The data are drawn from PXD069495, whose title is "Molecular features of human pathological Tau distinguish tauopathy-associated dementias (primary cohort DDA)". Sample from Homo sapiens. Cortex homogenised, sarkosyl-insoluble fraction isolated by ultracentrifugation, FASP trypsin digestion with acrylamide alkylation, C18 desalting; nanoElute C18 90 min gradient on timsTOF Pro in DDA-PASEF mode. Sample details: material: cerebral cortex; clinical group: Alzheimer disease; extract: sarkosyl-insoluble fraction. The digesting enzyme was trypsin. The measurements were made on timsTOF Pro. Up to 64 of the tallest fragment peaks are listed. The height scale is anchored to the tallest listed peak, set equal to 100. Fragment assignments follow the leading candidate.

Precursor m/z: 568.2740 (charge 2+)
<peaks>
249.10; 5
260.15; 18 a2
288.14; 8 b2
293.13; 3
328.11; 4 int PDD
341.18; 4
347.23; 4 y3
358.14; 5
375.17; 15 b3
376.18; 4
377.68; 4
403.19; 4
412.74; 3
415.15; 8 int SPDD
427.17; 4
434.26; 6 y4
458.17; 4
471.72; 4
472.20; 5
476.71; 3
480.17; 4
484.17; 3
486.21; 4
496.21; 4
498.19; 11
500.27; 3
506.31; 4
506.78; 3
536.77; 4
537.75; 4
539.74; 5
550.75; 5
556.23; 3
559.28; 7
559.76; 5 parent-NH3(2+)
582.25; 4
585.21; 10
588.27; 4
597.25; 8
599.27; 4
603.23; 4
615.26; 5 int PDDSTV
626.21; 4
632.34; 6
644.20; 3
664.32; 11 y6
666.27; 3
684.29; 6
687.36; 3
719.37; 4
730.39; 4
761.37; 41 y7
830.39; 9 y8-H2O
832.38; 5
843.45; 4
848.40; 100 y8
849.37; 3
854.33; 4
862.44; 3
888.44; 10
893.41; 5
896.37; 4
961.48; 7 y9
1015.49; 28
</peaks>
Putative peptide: C[+71.0371]LSPDDSTVK
Confidence: 99%
PTMs: propionamide on C1; Monoisotopic mass: 1134.5227 Da; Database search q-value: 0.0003; Protein match: Microtubule-associated protein 1A (MAP1A, P78559); Position in protein: 984-993